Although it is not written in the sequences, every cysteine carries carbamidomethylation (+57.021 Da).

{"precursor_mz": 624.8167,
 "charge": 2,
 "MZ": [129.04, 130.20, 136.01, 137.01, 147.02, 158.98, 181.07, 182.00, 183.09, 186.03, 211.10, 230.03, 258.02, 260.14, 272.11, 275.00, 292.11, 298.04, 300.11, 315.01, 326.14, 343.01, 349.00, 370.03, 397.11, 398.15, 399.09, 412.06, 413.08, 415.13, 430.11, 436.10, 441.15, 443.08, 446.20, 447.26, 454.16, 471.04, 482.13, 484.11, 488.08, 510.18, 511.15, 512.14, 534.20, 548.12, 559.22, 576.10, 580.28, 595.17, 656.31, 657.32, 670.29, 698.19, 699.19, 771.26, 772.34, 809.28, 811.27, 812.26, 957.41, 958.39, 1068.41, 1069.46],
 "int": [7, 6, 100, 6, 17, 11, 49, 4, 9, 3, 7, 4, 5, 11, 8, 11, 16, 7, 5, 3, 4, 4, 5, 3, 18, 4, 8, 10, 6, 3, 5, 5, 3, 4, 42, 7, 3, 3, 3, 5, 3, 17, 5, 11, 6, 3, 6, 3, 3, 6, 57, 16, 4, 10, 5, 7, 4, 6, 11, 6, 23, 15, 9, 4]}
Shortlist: {"YQGEDPIWLK": 0.99}
Molecular formula: C59H85N13O17
Monoisotopic mass: 1247.6186 Da
Error: +0.2 ppm
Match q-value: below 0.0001
Protein: Cyanophycinase (Tery_1964, Q113V8)
Organism: Trichodesmium erythraeum
Identified fragments: [(656.31, "y5"), (446.20, "y3"), (957.41, "y8"), (147.02, "y1"), (657.32, "y5 13C"), (292.11, "b2"), (958.39, "y8 13C"), (275.00, "b2-NH3"), (158.98, "Imm-W"), (260.14, "y2"), (1068.41, "y9-NH3"), (447.26, "y3 13C"), (129.04, "y1-H2O"), (559.22, "y4"), (349.00, "b3"), (1069.46, "y9-NH3 13C"), (576.10, "b5-NH3")]

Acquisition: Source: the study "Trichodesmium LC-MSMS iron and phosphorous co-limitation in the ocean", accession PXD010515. The sample material stems from Trichodesmium erythraeum IMS101. Peptides were generated by digestion with trypsin. Instrument = Orbitrap Fusion. Fragment masses are of low resolution, good to about 0.5 m/z.